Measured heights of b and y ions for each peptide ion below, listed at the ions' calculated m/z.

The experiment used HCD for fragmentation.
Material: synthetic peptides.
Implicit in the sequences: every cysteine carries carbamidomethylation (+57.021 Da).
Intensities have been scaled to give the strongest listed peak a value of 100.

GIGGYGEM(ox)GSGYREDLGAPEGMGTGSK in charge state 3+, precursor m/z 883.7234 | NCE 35
147.11 10 y1
171.11 24 b2
228.13 8 b3
234.14 12 y2
285.16 11 b4
291.17 25 y3
392.21 18 y4
432.20 29 y9(2+)
448.22 3 b5
449.24 39 y5
580.28 11 y6
637.30 47 y7
752.86 4 y15(2+)
766.34 13 y8
862.90 12 y17(2+)
863.39 100 y9
906.42 7 y18(2+)
934.43 7 y10
934.93 24 y19(2+)
991.45 16 y11
1008.44 9 y20(2+)
1035.45 3 b21(2+)
1072.96 5 y21(2+)
1101.48 14 y22(2+)
1104.54 11 y12
1180.00 3 b24(2+)
1183.01 3 y23(2+)
1208.51 22 b25(2+)
1240.03 8 y25(2+)

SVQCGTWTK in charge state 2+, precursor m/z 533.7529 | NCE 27
147.11 17 y1
187.11 55 b2
248.16 17 y2
315.17 17 b3
434.24 15 y3
440.70 47 y7(2+)
490.24 10 y8(2+)
535.29 4 y4
592.31 46 y5
633.27 3 b6
752.34 82 y6
880.40 100 y7

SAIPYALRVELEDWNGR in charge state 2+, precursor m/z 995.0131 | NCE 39
159.08 14 b2
175.12 27 y1
232.14 11 y2
272.16 11 b3
346.18 9 y3
369.21 3 b4
532.26 100 y4
603.31 3 b6
647.29 15 y5
729.38 3 y12(2+)
729.39 3 b13(2+)
776.33 5 y6
859.44 13 y14(2+)
872.50 5 b8
889.42 16 y7
915.98 4 y15(2+)
1018.46 15 y8
1100.61 7 b10
1117.53 15 y9
1342.74 7 b12
1457.75 37 y12
1457.76 37 b13

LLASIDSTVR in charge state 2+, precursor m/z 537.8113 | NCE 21
175.12 1 y1
227.18 66 b2
274.19 1 y2
298.21 17 b3
345.69 1 y6(2+)
375.24 1 y3
385.24 7 b4
389.21 1 y7(2+)
424.73 9 y8(2+)
462.27 5 y4
481.27 7 y9(2+)
498.33 4 b5
577.29 23 y5
613.36 2 b6
690.38 13 y6
700.39 1 b7
777.41 30 y7
848.45 100 y8
900.50 1 b9
961.53 5 y9

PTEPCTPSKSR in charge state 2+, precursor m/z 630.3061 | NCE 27
175.12 4 y1
199.11 11 b2
328.15 42 b3
466.73 43 y8(2+)
531.26 23 y9(2+)
574.33 10 y5
581.78 17 y10(2+)
675.38 4 y6
835.41 6 y7
932.46 100 y8
1061.50 15 y9

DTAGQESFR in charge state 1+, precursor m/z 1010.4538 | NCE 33
175.12 21 y1
217.08 3 b2
322.19 6 y2
345.14 5 b4
409.22 20 y3
473.20 8 b5
538.26 3 y4
602.24 7 b6
666.32 3 y5
689.27 5 b7
723.34 3 y6
794.38 4 y7
895.43 100 y8

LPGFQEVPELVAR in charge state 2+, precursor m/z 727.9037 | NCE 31
175.12 48 y1
211.14 56 b2
246.16 9 y2
268.17 22 b3
345.22 12 y3
415.23 8 b4
458.31 12 y4
543.29 11 b5
594.32 6 y10(2+)
671.36 98 y12(2+)
684.40 100 y6
771.40 17 b7
783.47 35 y7
868.46 8 b8
912.51 39 y8
1040.57 26 y9
1187.64 7 y10
1244.66 25 y11

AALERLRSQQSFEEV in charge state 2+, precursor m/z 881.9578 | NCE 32
118.09 8 y1
143.08 9 b2
247.13 10 y2
256.17 11 b3
513.30 17 b9(2+)
541.31 18 b5
577.33 14 b10(2+)
620.84 11 b11(2+)
689.86 54 y11(2+)
694.38 13 b12(2+)
758.90 97 b13(2+)
810.49 10 b7
810.92 8 y13(2+)
823.42 100 b14(2+)
1222.61 18 y10

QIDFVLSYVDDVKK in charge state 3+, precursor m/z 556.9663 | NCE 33
147.11 14 y1
187.64 1 y3(2+)
242.15 9 b2
245.16 1 y4(2+)
275.21 30 y2
302.67 2 y5(2+)
352.20 10 y6(2+)
357.18 8 b3
374.28 24 y3
433.73 19 y7(2+)
477.25 31 y8(2+)
489.30 21 y4
504.25 20 b4
533.79 29 y9(2+)
583.33 14 y10(2+)
603.31 22 b5
604.33 80 y5
656.86 5 y11(2+)
703.40 85 y6
714.37 9 y12(2+)
716.40 4 b6
761.89 1 b13(2+)
770.92 1 y13(2+)
803.43 3 b7
866.46 48 y7
953.49 100 y8
1066.58 34 y9
1165.65 4 y10